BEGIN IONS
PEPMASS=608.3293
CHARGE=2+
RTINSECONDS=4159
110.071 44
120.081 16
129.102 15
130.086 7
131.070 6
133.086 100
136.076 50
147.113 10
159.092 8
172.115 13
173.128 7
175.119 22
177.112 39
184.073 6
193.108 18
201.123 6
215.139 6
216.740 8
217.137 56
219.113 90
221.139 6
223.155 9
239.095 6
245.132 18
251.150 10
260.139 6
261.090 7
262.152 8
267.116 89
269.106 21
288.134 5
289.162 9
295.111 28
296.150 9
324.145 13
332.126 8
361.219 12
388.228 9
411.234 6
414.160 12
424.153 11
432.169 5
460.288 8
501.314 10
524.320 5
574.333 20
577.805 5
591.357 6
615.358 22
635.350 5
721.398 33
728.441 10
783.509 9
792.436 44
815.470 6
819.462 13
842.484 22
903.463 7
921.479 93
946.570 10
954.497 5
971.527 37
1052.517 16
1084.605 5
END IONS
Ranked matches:
1) MLENLNLVNR (prob. 99%)
Calculated monoisotopic mass: 1214.6441 Da
Explained intensity: 18%
Source protein: Catalase (A0A0F7SEQ8)
Location: 502-511
Protein's organism: Phaffia rhodozyma
Assigned peaks:
175.119 y1+ +R
289.162 y2+ +N
388.228 y3+ +V
501.314 y4+ +L
615.358 y5+ +N
728.441 y6+ +L
842.484 y7+ +N
971.527 y8+ +E
1084.605 y9+ +L
245.132 b2+ +ML
954.497 y8-NH3+
217.137 a2+

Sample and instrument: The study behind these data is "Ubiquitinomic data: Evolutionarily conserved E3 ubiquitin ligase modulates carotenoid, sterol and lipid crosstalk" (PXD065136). Species sampled: Phaffia rhodozyma. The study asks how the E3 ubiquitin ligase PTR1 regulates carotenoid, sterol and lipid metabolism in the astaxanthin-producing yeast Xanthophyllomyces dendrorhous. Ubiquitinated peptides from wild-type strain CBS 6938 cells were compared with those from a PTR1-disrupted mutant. The proteins were cleaved with trypsin. Acquisition: HCD on Q Exactive HF-X.